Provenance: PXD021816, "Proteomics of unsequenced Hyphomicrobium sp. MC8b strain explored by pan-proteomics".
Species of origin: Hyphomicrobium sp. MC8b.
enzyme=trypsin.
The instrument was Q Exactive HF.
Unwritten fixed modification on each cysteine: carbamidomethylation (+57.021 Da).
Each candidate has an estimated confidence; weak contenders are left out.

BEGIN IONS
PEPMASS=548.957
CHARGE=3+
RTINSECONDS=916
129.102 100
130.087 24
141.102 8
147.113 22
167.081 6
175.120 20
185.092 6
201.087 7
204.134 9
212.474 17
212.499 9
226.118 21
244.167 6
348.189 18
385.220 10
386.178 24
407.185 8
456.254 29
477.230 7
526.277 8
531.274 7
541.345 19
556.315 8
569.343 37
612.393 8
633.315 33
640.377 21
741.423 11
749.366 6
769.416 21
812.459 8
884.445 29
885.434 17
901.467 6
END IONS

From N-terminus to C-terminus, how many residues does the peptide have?
A total of 16 residues.

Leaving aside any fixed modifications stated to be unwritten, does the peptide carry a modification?
None to report.

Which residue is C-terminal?
Residue: lysine (K).

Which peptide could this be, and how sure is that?
  RVEALAEDKGVEGSGK | 0.99

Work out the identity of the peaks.
129.102 [y1-H2O], 130.087 [y1-NH3], 147.113 [y1], 201.087 [internal EA], 204.134 [y2], 348.189 [y4], 385.220 [b3], 456.254 [b4], 477.230 [y5], 526.277 [b10-H2O++], 541.345 [a5], 569.343 [b5], 633.315 [y7], 640.377 [b6], 741.423 [a7], 769.416 [b7], 884.445 [b8]